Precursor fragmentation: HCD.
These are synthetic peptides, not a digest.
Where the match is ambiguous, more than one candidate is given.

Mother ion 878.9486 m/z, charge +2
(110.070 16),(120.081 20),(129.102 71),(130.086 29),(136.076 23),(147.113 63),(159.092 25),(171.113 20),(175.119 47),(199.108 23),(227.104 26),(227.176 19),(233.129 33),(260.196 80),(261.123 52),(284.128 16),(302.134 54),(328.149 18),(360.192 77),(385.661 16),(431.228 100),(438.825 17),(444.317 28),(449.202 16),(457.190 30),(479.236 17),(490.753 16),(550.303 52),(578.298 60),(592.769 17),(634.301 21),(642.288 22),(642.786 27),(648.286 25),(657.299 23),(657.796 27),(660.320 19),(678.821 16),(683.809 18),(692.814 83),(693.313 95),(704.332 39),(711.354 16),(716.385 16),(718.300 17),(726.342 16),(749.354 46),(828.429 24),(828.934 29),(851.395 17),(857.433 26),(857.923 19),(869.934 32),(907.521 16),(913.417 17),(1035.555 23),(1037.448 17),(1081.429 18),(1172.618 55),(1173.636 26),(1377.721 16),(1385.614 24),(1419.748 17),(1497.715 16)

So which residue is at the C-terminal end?
It is lysine (K).

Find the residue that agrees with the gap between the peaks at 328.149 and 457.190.
The gap equals 129.041 and corresponds to glutamate (E), which has a residue mass of 129.043.

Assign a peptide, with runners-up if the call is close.
TPEEKHEWFEAILK
Assignment confidence: very strong

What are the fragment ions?
immonium H = 110.070, immonium F = 120.081, y(1)-H2O = 129.102, y(1)-NH3 = 130.086, y(1) = 147.113, immonium W = 159.092, a(2) = 171.113, b(2) = 199.108, int. PE = 227.104, int. IL = 227.176, y(2) = 260.196, b(3) = 328.149, y(4) = 444.317, b(4) = 457.190, y(9)-NH3^2 = 578.298, b(9)^2 = 592.769, b(10)-H2O^2 = 648.286, b(10)^2 = 657.299, b(10)^2 isotope = 657.796, b(11)-H2O^2 = 683.809, b(11)^2 = 692.814, b(11)^2 isotope = 693.313, b(6)-H2O = 704.332, b(12)^2 = 749.354, y(13)^2 = 828.429, y(13)^2 isotope = 828.934, b(7) = 851.395, p-H2O^2 = 869.934, y(8) = 1035.555, y(9) = 1172.618, b(12) = 1497.715

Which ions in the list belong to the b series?
b2, b3, b4, b7, b9, b10, b11 and b12.

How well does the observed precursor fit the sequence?
The m/z calculates to 878.9489, so the error is -0.3 ppm.